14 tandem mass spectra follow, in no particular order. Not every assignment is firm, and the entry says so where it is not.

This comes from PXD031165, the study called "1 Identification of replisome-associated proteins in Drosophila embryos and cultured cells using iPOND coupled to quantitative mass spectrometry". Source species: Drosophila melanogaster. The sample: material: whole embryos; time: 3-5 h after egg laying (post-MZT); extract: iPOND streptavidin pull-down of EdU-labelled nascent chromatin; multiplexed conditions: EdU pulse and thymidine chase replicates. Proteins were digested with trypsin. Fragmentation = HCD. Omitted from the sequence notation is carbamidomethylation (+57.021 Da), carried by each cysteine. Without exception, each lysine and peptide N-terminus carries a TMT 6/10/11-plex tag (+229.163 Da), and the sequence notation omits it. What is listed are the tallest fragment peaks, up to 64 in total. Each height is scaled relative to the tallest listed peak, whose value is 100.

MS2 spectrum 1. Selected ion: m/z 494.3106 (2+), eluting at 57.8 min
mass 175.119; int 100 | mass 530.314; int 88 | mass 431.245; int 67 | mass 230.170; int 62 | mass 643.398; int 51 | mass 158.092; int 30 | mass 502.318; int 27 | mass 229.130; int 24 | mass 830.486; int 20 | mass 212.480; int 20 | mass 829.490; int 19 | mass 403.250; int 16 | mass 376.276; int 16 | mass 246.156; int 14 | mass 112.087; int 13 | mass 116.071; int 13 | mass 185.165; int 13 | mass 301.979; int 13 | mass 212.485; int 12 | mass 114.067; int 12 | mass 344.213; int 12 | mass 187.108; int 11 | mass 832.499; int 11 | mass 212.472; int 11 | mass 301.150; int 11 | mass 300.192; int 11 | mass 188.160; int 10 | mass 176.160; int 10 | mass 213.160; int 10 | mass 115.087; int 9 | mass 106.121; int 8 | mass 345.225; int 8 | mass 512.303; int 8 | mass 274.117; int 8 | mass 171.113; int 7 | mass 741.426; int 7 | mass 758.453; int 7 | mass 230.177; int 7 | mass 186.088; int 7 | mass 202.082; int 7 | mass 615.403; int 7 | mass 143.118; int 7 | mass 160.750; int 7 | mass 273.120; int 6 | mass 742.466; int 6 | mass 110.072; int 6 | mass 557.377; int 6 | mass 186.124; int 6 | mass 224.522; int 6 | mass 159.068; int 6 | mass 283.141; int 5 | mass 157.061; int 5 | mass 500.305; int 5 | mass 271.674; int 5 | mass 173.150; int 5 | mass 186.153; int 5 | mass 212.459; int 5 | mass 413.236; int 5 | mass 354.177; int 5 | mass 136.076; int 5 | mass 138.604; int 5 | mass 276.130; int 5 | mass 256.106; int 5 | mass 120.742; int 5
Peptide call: NSVIVAR [highly likely, 85%]
Monoisotopic mass: 986.6076 Da
Observed mass: 986.607 Da
Ion assignments: 175.119 y1, 530.314 b3, 431.245 b2, 230.170 cleaved tag, 643.398 b4, 158.092 y1-NH3, 502.318 a3, 229.130 y2-NH3, 403.250 a2, 246.156 y2, 112.087 imm. R-NH3, 185.165 int. VI-CO, 344.213 b1, 187.108 int. SV, 300.192 int. SVI, 213.160 int. VI, 345.225 y3, 512.303 b3-H2O, 171.113 int. VA, 615.403 a4, 143.118 int. VA-CO, 742.466 b5, 557.377 y5, 413.236 b2-H2O

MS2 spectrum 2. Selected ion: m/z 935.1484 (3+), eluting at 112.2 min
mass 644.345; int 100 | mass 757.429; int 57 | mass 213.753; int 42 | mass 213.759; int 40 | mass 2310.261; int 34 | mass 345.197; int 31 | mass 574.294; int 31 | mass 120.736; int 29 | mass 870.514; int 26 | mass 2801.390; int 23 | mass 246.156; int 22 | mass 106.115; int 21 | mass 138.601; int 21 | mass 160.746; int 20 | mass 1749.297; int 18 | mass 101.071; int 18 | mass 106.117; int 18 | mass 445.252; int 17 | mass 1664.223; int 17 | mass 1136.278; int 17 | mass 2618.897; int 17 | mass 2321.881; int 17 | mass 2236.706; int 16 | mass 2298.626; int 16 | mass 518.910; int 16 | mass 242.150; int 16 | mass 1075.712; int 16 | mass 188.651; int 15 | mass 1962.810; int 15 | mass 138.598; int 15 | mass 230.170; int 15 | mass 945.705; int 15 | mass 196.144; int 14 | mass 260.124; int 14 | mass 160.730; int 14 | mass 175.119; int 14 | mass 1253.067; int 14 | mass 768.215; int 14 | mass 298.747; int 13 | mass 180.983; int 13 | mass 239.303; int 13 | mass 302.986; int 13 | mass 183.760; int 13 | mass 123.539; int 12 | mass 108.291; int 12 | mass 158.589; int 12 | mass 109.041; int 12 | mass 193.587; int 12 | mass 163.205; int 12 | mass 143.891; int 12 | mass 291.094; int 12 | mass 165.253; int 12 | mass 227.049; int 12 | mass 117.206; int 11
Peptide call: DIGEILQQIMSISEQSLDEAQAR [highly likely, 90%]
Monoisotopic mass: 2802.4272 Da
Observed mass: 2802.423 Da
Ion assignments: 644.345 b4, 757.429 b5, 345.197 b1, 574.294 y5, 870.514 b6, 246.156 y2, 101.071 imm. Q, 445.252 y4, 230.170 cleaved tag, 175.119 y1

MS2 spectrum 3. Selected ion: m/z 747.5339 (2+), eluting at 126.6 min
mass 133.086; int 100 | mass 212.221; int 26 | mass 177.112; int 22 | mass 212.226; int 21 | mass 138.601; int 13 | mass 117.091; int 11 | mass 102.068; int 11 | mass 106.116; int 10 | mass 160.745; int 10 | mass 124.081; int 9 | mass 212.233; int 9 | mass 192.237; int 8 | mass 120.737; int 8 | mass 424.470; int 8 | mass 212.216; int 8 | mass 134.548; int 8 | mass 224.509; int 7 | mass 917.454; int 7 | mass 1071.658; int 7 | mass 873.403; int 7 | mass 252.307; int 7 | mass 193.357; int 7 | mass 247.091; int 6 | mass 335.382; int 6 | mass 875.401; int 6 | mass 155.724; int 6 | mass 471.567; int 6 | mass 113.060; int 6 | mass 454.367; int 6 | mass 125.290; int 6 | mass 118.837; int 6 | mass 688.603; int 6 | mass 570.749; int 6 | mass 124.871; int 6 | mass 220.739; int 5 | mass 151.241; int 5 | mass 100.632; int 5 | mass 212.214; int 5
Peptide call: no confident match
Observed mass: 1493.053 Da

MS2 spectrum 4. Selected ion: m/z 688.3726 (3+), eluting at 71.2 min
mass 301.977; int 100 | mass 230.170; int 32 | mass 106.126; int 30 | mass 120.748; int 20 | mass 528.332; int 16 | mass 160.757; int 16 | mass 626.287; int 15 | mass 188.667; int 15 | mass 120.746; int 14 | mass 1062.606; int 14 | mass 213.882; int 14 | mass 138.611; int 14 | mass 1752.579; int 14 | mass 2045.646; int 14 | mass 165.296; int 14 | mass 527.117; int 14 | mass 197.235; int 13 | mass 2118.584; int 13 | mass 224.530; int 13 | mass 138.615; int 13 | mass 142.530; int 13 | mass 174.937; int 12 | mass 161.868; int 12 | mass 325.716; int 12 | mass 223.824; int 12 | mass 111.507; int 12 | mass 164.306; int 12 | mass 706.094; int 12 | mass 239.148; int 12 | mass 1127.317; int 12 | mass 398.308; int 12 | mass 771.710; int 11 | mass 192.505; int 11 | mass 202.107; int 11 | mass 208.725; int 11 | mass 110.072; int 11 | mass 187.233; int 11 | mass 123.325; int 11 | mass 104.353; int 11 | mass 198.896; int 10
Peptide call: no peptide assigned
Observed mass: 2062.096 Da

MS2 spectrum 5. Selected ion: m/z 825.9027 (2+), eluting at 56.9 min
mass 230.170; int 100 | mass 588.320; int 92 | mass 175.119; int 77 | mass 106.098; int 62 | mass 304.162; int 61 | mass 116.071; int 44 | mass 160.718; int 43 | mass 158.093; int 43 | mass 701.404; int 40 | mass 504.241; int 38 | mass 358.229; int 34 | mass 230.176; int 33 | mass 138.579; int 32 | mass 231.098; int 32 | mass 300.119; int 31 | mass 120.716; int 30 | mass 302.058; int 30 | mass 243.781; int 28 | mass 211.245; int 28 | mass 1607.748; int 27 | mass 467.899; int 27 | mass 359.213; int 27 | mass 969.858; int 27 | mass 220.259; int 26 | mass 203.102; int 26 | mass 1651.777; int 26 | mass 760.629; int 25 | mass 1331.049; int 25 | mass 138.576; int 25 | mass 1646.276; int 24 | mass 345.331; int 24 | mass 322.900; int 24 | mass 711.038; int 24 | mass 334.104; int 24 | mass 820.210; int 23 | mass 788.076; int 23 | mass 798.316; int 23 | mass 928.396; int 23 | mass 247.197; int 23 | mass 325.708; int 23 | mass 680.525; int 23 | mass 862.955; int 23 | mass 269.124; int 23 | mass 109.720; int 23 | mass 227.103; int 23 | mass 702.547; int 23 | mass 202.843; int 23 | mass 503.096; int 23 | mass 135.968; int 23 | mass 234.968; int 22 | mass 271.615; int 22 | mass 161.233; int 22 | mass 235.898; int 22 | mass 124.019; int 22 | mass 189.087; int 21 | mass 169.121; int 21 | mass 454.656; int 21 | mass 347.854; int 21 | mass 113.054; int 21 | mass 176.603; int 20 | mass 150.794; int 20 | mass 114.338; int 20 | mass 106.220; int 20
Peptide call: QTELESTEAEER [more likely than not, 75%]
Observed mass: 1649.791 Da
Ion assignments: 230.170 cleaved tag, 588.320 b3, 175.119 y1, 304.162 y2, 158.093 y1-NH3, 701.404 b4, 504.241 y4, 358.229 b1

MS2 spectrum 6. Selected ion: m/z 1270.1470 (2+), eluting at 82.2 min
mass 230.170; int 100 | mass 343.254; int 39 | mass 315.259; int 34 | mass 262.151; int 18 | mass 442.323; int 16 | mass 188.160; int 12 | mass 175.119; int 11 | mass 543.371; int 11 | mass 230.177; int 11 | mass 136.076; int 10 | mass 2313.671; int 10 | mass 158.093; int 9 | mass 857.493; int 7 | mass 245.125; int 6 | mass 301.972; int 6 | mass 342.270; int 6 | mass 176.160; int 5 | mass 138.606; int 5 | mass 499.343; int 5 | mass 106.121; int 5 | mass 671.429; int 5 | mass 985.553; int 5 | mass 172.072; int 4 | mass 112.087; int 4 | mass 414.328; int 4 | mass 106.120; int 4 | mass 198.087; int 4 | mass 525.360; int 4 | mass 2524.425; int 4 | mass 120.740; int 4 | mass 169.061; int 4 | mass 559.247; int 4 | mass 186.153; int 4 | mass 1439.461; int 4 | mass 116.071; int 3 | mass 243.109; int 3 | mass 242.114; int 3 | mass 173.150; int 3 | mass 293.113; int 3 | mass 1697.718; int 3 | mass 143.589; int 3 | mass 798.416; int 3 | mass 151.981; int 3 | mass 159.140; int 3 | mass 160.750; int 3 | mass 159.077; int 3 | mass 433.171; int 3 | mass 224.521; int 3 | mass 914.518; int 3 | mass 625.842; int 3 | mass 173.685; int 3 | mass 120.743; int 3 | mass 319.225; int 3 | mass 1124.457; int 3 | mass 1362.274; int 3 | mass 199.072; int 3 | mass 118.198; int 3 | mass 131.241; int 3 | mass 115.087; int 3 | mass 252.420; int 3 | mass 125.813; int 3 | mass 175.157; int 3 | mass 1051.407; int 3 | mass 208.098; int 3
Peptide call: no reliable match
Observed mass: 2538.279 Da

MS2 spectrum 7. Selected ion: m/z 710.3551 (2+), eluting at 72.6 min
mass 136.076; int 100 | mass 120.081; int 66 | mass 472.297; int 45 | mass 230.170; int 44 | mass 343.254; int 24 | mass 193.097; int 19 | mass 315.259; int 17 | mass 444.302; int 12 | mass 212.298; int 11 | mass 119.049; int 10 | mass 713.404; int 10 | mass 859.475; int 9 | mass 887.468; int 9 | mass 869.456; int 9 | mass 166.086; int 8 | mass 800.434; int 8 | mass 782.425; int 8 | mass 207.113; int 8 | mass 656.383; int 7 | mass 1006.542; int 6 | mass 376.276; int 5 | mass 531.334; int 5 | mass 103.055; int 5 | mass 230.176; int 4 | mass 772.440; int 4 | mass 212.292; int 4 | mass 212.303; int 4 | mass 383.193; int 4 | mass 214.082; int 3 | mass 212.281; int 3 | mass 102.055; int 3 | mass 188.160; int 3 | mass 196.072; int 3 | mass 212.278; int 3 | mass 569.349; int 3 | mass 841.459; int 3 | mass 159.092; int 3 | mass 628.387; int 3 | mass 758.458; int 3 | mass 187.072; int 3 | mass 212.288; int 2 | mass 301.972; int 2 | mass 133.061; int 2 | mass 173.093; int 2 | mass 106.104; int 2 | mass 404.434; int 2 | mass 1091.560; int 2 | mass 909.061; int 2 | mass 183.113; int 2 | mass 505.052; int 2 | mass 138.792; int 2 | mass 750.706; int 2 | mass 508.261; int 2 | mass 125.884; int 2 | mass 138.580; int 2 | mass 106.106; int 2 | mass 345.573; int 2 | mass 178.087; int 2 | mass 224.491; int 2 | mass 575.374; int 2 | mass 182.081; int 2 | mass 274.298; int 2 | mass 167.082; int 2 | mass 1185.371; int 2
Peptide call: unassigned
Observed mass: 1418.696 Da

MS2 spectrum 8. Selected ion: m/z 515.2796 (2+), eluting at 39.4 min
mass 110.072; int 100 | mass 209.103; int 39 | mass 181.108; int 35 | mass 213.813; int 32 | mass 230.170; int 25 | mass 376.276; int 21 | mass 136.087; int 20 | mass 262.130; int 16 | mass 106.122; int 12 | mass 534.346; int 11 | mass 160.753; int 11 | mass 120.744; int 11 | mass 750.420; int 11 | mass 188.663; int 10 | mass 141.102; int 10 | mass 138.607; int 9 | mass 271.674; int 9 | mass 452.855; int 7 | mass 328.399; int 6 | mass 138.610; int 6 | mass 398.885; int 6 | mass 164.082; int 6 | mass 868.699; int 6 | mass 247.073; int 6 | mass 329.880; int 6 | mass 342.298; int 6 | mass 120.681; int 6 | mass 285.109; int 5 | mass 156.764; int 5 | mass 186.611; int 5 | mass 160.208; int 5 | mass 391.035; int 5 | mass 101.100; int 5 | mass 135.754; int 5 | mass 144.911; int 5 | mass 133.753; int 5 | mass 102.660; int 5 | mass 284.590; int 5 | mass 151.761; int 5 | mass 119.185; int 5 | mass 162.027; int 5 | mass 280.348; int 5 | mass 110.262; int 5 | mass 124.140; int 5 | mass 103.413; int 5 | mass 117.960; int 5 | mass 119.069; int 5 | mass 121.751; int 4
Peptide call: unidentified
Observed mass: 1028.545 Da

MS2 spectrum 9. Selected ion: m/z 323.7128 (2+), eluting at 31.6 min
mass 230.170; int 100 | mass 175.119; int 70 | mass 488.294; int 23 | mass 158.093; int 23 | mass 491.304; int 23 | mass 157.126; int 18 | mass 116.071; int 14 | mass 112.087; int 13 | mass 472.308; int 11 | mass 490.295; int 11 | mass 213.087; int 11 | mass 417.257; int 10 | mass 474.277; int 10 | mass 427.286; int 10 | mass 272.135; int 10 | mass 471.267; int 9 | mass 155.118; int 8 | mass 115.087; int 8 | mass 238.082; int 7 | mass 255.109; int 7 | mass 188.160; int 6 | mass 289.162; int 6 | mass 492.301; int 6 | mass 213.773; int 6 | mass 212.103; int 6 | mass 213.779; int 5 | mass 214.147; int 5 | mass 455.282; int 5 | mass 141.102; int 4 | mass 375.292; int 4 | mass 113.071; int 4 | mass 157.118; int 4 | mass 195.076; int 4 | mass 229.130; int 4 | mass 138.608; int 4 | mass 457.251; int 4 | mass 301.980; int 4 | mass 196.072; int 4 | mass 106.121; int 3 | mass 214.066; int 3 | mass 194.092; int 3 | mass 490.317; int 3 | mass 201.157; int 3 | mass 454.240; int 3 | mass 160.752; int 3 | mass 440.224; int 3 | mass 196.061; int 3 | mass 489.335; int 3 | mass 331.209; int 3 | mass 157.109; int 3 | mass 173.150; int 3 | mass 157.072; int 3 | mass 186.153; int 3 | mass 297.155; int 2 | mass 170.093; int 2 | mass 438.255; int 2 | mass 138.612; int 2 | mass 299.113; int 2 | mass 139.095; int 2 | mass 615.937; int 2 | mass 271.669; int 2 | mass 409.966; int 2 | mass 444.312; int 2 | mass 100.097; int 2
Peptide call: not identified
Observed mass: 645.411 Da

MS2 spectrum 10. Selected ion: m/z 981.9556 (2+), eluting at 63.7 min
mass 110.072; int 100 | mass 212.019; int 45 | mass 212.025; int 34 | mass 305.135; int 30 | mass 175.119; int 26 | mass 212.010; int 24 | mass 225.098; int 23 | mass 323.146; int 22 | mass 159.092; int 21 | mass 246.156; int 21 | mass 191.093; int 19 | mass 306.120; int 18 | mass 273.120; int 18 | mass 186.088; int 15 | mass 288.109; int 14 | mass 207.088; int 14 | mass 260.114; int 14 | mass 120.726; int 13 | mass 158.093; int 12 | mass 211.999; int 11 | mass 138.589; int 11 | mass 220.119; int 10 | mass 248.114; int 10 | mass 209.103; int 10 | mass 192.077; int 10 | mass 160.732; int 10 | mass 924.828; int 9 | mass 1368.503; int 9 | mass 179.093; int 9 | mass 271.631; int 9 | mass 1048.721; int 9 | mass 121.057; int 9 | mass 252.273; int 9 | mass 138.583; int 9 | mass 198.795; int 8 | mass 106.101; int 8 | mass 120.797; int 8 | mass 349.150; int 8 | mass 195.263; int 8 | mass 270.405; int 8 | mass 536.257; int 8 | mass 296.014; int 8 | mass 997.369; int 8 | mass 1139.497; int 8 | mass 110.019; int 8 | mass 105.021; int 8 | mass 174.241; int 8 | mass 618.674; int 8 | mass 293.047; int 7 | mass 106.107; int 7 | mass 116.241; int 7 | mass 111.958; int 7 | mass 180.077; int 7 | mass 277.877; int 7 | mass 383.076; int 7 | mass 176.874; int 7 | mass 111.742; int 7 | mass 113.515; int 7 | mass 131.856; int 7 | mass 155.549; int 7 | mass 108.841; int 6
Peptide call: unknown
Observed mass: 1961.897 Da

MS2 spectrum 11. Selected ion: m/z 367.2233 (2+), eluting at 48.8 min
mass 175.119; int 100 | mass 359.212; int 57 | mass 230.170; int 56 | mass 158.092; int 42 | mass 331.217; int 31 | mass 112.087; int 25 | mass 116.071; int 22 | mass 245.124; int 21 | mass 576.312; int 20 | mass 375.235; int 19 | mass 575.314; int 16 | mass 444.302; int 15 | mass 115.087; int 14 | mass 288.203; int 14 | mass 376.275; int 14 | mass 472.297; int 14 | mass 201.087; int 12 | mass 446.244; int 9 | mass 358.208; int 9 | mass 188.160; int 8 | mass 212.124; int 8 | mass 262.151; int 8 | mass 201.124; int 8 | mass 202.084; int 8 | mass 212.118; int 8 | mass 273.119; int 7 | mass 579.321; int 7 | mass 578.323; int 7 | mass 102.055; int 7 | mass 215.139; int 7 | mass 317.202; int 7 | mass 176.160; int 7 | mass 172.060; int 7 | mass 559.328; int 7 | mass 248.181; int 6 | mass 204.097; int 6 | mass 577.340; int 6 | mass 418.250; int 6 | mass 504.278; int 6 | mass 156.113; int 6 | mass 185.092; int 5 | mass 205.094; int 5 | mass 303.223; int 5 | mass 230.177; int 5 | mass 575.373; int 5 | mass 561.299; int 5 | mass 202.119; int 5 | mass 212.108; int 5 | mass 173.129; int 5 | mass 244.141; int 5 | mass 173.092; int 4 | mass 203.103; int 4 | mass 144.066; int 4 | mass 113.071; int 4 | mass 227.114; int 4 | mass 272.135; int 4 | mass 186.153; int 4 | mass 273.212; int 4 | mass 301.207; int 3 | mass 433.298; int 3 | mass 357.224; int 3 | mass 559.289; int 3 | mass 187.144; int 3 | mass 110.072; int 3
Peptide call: none found
Observed mass: 732.432 Da

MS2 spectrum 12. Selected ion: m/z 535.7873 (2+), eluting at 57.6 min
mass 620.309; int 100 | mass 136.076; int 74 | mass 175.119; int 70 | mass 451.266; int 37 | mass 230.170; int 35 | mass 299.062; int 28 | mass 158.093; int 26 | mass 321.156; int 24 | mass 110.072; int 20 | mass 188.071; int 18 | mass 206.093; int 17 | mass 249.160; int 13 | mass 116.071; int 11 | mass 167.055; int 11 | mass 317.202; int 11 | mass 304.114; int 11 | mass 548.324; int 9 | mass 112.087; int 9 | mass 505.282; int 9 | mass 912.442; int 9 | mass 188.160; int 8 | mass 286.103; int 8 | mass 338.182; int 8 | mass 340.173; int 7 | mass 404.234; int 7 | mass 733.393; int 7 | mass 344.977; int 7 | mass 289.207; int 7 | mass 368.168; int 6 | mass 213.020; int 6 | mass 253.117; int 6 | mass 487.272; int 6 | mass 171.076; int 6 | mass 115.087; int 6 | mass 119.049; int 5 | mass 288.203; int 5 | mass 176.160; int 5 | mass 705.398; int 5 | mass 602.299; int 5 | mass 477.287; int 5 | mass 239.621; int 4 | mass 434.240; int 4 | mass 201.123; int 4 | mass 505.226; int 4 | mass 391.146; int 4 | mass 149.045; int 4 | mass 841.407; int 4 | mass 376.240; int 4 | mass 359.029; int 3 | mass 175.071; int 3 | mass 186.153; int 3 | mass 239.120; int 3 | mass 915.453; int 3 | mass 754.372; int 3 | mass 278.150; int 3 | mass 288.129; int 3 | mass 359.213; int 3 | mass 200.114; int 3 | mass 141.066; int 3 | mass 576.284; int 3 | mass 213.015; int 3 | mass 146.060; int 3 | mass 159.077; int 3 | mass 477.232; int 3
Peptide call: SSTDLYR [highly likely, 90%]
Monoisotopic mass: 1069.5607 Da
Observed mass: 1069.560 Da
Ion assignments: 620.309 b4, 136.076 imm. Y, 175.119 y1, 451.266 y3, 230.170 cleaved tag, 158.093 y1-NH3, 321.156 y2-NH3, 317.202 b1, 304.114 int. STD, 112.087 imm. R-NH3, 505.282 b3, 286.103 int. STD-H2O, 338.182 y2, 404.234 b2, 733.393 b5, 289.207 a1, 487.272 b3-H2O, 705.398 a5, 602.299 b4-H2O, 477.287 a3, 434.240 y3-NH3, 376.240 a2, 754.372 y6

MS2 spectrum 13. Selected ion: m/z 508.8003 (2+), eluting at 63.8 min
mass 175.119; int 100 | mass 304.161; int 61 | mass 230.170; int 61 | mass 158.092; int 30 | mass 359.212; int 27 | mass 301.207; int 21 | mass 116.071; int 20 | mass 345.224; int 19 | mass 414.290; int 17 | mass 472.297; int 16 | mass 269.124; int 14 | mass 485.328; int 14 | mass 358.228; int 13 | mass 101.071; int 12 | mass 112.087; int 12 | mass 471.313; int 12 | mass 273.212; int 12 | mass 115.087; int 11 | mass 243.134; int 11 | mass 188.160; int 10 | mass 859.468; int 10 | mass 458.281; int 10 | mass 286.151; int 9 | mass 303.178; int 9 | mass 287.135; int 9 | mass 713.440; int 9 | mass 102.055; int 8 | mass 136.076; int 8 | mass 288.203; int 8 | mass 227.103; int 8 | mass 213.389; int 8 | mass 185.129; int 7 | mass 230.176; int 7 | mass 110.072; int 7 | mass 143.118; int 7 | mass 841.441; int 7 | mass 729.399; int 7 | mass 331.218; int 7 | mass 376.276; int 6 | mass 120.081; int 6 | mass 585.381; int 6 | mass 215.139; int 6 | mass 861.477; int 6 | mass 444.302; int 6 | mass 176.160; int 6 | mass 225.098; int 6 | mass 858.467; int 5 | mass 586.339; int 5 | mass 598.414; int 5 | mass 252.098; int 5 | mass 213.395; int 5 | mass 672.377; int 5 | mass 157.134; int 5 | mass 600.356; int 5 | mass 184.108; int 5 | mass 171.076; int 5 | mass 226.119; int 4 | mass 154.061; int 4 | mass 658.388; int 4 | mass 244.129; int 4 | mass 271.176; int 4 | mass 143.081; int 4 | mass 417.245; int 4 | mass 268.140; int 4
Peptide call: EVVDGLR [about even, 55%]; ALAIDER [less likely, 20%]
Observed mass: 1015.586 Da
Ion assignments (first sequence): 175.119 y1, 230.170 cleaved tag, 158.092 y1-NH3, 359.212 b1, 345.224 y3, 112.087 imm. R-NH3, 458.281 b2, 102.055 imm. E, 288.203 y2, 729.399 b5, 331.218 a1, 672.377 b4, 658.388 y6, 271.176 y2-NH3

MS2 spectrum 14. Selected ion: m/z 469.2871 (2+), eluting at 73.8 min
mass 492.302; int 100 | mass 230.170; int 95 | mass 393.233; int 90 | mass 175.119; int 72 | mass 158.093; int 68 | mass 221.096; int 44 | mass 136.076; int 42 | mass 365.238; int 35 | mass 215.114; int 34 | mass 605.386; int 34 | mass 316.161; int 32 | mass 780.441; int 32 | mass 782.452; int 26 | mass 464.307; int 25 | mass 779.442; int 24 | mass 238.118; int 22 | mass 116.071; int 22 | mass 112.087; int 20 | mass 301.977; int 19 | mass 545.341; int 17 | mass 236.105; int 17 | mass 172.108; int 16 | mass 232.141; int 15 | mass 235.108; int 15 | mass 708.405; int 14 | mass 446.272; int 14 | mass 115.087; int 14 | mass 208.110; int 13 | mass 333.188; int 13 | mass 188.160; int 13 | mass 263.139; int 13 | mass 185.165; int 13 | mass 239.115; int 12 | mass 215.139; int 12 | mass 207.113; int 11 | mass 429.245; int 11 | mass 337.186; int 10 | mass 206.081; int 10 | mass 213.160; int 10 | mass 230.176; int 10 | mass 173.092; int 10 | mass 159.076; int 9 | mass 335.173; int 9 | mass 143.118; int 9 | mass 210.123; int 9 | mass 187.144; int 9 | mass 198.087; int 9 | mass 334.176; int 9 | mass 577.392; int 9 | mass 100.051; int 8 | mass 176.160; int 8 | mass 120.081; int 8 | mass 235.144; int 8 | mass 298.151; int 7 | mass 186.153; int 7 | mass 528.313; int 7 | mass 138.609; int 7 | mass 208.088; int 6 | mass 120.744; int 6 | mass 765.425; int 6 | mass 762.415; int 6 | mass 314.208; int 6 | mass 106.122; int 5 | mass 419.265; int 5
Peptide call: no reliable match
Observed mass: 936.560 Da